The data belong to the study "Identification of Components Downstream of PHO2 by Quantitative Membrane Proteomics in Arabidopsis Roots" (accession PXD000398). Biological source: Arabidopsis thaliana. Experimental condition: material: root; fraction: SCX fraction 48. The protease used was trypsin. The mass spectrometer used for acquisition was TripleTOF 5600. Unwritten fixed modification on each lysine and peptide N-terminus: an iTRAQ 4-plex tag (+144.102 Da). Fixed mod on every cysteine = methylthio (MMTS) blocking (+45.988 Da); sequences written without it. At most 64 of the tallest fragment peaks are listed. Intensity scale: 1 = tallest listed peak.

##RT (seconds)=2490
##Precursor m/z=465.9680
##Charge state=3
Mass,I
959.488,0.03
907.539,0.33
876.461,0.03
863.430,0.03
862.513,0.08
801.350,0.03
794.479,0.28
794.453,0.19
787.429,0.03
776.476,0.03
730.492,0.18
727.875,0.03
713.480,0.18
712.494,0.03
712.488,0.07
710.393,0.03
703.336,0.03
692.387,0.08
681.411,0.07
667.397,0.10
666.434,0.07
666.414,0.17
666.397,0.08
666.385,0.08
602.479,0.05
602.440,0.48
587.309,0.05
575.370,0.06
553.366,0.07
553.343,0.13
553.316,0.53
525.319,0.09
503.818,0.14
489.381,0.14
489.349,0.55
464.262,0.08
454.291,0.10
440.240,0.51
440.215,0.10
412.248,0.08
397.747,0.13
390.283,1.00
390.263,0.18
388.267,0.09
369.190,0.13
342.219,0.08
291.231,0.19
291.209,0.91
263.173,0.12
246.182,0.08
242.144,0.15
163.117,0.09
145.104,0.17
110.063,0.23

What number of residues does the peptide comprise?
A total of 10 residues.

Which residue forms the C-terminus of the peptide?
Lysine [K].

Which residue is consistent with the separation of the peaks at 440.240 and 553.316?
The two peaks differ by 113.076; this matches leucine or isoleucine (L/I), residue mass 113.084.

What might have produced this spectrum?
  SHAILQLVVK | 99%

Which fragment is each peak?
| m/z | ion |
|---|---|
| 291.209 | y1 |
| 390.283 | y2 |
| 489.349 | y3 |
| 602.440 | y4 |
| 730.492 | y5 |
| 440.240 | b3 |
| 553.316 | b4 |
| 666.414 | b5 |
| 794.453 | b6 |
| 907.539 | b7 |
| 503.818 | b8^2 |
| 553.343 | b9^2 |
| 713.480 | y5-NH3 |
| 412.248 | a3 |

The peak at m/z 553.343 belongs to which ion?
m/z 553.343 is identified as b9^2, representing the first 9 residues (SHAILQLVV), charge 2+.